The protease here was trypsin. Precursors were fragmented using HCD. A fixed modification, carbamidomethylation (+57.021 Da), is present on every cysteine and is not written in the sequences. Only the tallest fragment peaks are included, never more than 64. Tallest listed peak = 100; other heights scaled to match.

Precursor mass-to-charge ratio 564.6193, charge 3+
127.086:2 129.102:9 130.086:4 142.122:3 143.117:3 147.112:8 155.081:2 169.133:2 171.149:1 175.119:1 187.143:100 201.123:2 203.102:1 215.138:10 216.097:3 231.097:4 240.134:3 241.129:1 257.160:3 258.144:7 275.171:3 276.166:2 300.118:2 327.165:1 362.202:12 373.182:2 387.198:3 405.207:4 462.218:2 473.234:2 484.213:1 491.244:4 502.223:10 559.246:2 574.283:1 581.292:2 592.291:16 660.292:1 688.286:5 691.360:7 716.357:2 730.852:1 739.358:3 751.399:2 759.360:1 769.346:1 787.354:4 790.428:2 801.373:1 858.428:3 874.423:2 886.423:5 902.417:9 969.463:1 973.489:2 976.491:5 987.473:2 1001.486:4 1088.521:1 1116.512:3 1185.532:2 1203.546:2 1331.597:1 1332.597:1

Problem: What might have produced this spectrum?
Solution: TIETRN[Deamidated]GEVVTESQK
Confidence: 99%

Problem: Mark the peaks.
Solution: 147.112 [y1], 275.171 [y2], 362.202 [y3], 491.244 [y4], 592.291 [y5], 691.360 [y6], 790.428 [y7], 976.491 [y9], 739.358 [y13++], 215.138 [b2], 716.357 [b6], 902.417 [b8], 1001.486 [b9], 129.102 [y1-H2O], 130.086 [y1-NH3], 257.160 [y2-H2O], 258.144 [y2-NH3], 473.234 [y4-H2O], 574.283 [y5-H2O], 730.852 [y13-NH3++], 187.143 [a2], 874.423 [a8], 973.489 [a9], 201.123 [VT internal], 203.102 [ET-CO internal], 216.097 [SQ internal], 231.097 [ET internal], 373.182 [TRN[Deamidated] internal], 387.198 [ETR internal], 502.223 [ETRN[Deamidated] internal]

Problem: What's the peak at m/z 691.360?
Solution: It is y6 at m/z 691.360: the last 6 residues (VTESQK), charge 1+.

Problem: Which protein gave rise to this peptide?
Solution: Peripherin (PRPH, P41219), residues 442 to 456.

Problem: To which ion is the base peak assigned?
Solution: The peak at m/z 187.143 is the ion a2, which here means the first 2 residues (TI), charge 1+, minus CO.

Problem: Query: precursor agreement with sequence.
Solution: We calculate m/z 564.6197, so the error is -0.8 ppm.